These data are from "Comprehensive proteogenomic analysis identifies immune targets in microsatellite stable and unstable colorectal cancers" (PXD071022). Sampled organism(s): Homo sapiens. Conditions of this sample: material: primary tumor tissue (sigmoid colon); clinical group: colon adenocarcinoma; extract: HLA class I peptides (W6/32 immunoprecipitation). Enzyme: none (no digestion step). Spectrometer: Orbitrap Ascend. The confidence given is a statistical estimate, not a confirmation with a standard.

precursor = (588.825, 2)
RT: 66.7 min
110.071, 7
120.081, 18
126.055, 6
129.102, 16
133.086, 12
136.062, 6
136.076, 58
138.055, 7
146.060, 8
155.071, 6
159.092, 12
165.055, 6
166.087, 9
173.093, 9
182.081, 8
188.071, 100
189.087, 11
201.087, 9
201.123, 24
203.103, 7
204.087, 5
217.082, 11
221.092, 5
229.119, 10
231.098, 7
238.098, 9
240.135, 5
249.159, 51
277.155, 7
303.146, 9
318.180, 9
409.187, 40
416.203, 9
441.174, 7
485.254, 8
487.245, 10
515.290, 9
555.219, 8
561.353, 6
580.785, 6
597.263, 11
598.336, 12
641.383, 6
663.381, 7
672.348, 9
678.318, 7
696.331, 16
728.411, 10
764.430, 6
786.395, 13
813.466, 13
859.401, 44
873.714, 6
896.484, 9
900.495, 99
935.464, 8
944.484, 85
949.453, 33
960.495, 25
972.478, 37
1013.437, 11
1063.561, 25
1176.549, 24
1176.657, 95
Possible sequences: {"LYSSKLYRF": "firm, 99%"}
Modified residues: none | Elemental formula: C57H85N13O14 | Calculated mass: 1175.6339 Da | Matched intensity: 26% | Bonds covered: 6 of 8 | Source protein: BTB/POZ domain-containing protein KCTD20 (KCTD20, Q7Z5Y7) | Protein positions: 287-295 | Protein's organism: Homo sapiens | Residues whose order the peaks leave open: S4-K5, Y7-R8
Fragment matches: y7 (900.495); Y immonium (136.076); a2 (249.159); y8 (1063.561); F immonium (120.081); y6 (813.466); y4 (598.336); y1 (166.087); y3 (485.254); b2 (277.155); int. KLYR (561.353)
Likely also present: SEDHKVYIW (2+), giving b2 (217.082); y2 (318.180); b5 (597.263); b6 (696.331); b7 (859.401); y7 (960.495); b8 (972.478)